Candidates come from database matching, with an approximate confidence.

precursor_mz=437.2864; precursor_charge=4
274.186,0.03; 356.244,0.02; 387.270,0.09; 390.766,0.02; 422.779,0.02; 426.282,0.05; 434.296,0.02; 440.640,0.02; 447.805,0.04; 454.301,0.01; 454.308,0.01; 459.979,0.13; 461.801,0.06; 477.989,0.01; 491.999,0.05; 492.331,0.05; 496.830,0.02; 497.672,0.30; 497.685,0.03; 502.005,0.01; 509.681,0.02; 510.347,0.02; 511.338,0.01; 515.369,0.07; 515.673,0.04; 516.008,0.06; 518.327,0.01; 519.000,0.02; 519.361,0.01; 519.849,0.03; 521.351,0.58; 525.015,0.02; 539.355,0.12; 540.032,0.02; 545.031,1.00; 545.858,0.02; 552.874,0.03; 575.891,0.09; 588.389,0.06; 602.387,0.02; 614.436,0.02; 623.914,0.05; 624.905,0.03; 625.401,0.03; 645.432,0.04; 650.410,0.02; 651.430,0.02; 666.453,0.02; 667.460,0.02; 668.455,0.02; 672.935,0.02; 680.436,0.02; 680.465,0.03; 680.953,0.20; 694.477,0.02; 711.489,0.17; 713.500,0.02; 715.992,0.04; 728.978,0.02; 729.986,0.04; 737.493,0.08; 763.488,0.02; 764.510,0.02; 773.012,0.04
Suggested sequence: [Acetyl]-AAALARLGLRPVKLVR
Probability: 0.99
PTMs: acetylation on the N-terminus
Chemical formula: C79H144N26O18
Calculated monoisotopic mass: 1745.1152 Da
Precursor mass error: +0.7 ppm
Protein: Large ribosomal subunit protein mL53 (Mrpl53, Q9D1H8)
Protein's organism: Mus musculus
Neutral mass: 1745.116 Da
Stretches of unproven order: A5-R6, G8-L9, V15-R16
Labelled peaks:
274.186,y2
387.270,y3
515.369,y4
614.436,y5
711.489,y6
356.244,y6²⁺
434.296,y7²⁺
519.361,y9²⁺
575.891,y10²⁺
459.979,y12³⁺
497.672,y13³⁺
521.351,y14³⁺
545.031,y15³⁺
518.327,b10²⁺
680.436,b13²⁺
645.432,y11-NH3²⁺
680.953,y12-NH3²⁺
737.493,y13-NH3²⁺
773.012,y14-NH3²⁺

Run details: Taxonomy: Mus musculus. Recorded for this sample: material: kidney; extract: endogenous peptide extract. Enzyme field: none; sample not digested. The peptides were measured on timsTOF HT.